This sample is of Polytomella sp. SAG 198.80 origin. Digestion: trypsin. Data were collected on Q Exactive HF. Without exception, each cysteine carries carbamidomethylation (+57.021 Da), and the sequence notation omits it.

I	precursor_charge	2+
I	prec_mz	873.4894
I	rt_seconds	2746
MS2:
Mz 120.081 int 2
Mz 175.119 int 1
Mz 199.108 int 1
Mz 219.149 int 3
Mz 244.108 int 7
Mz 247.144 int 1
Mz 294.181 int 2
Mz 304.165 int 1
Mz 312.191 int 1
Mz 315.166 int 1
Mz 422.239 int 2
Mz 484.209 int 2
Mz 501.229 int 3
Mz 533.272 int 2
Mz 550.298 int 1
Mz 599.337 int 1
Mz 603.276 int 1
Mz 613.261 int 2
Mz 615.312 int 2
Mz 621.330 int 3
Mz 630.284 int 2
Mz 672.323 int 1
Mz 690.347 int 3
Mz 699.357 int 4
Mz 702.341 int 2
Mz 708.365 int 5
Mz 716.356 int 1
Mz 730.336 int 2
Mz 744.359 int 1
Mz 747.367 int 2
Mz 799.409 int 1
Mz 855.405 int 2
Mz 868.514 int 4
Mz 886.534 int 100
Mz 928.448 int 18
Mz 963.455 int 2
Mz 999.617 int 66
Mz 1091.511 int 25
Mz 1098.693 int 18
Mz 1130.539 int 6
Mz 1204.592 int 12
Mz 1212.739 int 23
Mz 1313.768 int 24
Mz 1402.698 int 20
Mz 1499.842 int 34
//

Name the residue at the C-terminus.
The residue is arginine (R).

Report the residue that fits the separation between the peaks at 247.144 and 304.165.
The spacing comes out at 57.021. That corresponds to glycine (G), residue mass 57.021.

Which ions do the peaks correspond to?
175.119 y_1+ +R, 886.534 y_8+, 999.617 y_9+ +L, 1098.693 y_10+ +V, 1212.739 y_11+ +N, 1313.768 y_12+ +T, 1499.842 y_14+ +GE, 247.144 b_2+ +FV, 304.165 b_3+ +G, 747.367 b_7+, 630.284 b_6-H2O+, 730.336 b_7-NH3+, 219.149 a_2+, 315.166 int TNV, 599.337 int PSTSLL, 120.081 Imm-F

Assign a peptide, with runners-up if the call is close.
  FVGETNVLPSTSLLIR (prob. 0.99)
Likely interfering peptide: GWVPTLYGYSAQGAFK/2 at m/z 872.93, with 244.108 b_2+, 294.181 y_2+, 422.239 y_4+, 550.298 y_5+, 621.330 y_6+, 708.365 y_7+, 928.448 y_9+, 1091.511 y_10+, 1204.592 y_11+, 1402.698 y_13+